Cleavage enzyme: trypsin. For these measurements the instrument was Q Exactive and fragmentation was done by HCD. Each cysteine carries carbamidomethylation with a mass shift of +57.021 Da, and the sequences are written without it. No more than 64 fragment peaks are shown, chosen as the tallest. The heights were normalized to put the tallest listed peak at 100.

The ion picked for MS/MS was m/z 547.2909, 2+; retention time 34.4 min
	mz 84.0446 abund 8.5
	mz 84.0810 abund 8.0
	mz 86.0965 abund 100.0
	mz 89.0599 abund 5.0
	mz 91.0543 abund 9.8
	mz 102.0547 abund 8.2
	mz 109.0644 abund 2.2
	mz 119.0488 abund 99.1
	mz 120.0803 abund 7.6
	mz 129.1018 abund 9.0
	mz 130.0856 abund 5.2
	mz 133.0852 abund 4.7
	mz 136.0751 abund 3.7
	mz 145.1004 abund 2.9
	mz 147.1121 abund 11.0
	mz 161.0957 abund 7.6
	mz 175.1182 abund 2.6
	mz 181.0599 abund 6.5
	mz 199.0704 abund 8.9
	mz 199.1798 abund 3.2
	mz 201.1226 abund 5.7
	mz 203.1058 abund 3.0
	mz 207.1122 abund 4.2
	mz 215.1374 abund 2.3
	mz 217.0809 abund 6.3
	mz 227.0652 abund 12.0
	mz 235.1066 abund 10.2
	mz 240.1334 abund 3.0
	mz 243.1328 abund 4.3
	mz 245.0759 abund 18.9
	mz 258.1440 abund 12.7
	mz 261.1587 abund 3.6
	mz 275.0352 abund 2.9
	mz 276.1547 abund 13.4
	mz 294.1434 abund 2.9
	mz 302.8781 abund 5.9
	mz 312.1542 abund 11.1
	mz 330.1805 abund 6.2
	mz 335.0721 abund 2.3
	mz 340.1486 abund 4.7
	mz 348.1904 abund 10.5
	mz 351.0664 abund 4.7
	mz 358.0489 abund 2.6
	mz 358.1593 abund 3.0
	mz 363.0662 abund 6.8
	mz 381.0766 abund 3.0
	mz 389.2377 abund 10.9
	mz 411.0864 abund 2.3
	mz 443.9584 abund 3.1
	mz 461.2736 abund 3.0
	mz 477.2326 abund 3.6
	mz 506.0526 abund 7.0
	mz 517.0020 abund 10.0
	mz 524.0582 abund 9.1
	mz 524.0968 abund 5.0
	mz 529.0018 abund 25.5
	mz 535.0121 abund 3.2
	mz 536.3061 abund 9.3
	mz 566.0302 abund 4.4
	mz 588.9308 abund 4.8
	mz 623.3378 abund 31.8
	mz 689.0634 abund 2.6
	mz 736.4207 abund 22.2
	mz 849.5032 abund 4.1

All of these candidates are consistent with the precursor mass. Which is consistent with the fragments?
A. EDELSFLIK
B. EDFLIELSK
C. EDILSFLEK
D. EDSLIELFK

Selected: C, EDILSFLEK. The number of matched b and y ions is 3 for A, 3 for B, 9 for C and 4 for D.

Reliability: 0.99
What each peak is:
y1	147.11
y2	276.15
y3	389.24
y4	536.31
y5	623.34
y6	736.42
y7	849.50
b2	245.08
b3	358.16
y1-H2O	129.10
y1-NH3	130.09
y2-H2O	258.14
b2-H2O	227.07
b3-H2O	340.15
a1	102.05
a2	217.08
int LS	201.12
int SF-CO	207.11
int LE-CO	215.14
int SF	235.11
int LE	243.13
int FL	261.16
int LSF-H2O	330.18
int LSF	348.19
int ILSF	461.27
int SFLE	477.23
imm E-H2O	84.04
imm K-NH3	84.08
imm L/I	86.10
imm F	120.08